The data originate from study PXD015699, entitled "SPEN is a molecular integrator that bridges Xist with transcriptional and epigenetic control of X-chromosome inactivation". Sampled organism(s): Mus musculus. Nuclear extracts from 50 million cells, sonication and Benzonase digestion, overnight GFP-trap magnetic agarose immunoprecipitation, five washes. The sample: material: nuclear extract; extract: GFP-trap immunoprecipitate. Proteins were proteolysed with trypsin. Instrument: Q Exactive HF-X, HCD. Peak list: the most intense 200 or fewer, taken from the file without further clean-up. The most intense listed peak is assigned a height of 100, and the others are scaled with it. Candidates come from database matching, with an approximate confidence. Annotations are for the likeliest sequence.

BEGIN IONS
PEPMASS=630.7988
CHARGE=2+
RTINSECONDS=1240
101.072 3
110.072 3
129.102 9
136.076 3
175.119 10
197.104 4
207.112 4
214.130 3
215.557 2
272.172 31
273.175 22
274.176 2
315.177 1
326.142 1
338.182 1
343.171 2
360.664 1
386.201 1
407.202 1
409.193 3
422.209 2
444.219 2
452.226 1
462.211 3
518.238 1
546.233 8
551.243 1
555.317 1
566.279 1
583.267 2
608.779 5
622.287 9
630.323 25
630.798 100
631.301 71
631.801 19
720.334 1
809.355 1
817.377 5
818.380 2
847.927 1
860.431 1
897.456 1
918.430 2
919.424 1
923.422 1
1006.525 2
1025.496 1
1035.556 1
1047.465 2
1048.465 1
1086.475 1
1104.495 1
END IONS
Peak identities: y1 +R = 175.119 | y2 +Y = 338.182 | y3 +N = 452.226 | y4 +M = 583.267 | y5 +H = 720.334 | y5^2 = 360.664 | y6 +P = 817.377 | y6^2 = 409.193 | y7 +T = 918.430 | y8 +E = 1047.465 | b2 +GR = 214.130 | b3 +E = 343.171 | b4 +T = 444.219 | b8 = 923.422 | b8^2 = 462.211 | b9 +Y = 1086.475 | b2-NH3 = 197.104 | b3-NH3 = 326.142 | a3 = 315.177 | precursor-NH3^2 = 622.287 | precursor^2 = 630.798 | immonium H = 110.072 | immonium Y = 136.076 | precursor^2 M+1 = 631.301 | precursor^2 M+2 = 631.801 | y6 M+1 = 818.380 | y8 M+1 = 1048.465
Best hit: GRETPHMNYR 99%
Elemental formula: C52H81N19O16S
Bonds covered: 8 of 9
Protein's organism: Mus musculus
Neutral mass: 1259.583 Da